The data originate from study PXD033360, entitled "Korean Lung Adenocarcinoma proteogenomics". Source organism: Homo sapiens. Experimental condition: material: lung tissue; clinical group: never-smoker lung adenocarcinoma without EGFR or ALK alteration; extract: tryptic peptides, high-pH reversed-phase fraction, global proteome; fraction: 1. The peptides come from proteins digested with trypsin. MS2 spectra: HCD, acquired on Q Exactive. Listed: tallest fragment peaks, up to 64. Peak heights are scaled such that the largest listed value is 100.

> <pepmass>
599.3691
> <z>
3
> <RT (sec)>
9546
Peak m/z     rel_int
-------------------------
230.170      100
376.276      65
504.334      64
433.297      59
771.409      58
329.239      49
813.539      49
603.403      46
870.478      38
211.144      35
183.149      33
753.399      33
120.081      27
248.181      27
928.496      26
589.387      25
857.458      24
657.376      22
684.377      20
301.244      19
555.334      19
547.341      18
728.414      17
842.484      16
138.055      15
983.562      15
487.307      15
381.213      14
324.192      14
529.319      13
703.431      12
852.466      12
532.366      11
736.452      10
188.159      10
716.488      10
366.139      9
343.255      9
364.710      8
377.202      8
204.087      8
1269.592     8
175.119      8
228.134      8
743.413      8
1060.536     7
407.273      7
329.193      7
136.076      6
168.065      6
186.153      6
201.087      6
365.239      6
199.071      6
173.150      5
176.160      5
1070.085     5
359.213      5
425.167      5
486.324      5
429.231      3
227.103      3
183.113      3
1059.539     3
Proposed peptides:
  [TMT6plex]-VPEESVLPLVQK[TMT6plex], probability 99%
Molecular formula: C77[13C]8H144N16[15N]2O23 | Neutral mass: 1795.085 Da
Assigned peaks:
- 183.149: int LP-28
- 211.144: int LP
- 227.103: int PE
- 228.134: int VQ
- 230.170: cleaved tag
- 301.244: a1
- 329.239: b1
- 376.276: y1
- 407.273: y5(2+)
- 429.231: int ESVL
- 486.324: y2-18
- 487.307: y2-17
- 504.334: y2
- 555.334: b3
- 603.403: y3
- 684.377: b4
- 716.488: y4
- 743.413: a5
- 753.399: b5-18
- 771.409: b5
- 813.539: y5
- 842.484: a6
- 852.466: b6-18
- 870.478: b6
- 983.562: b7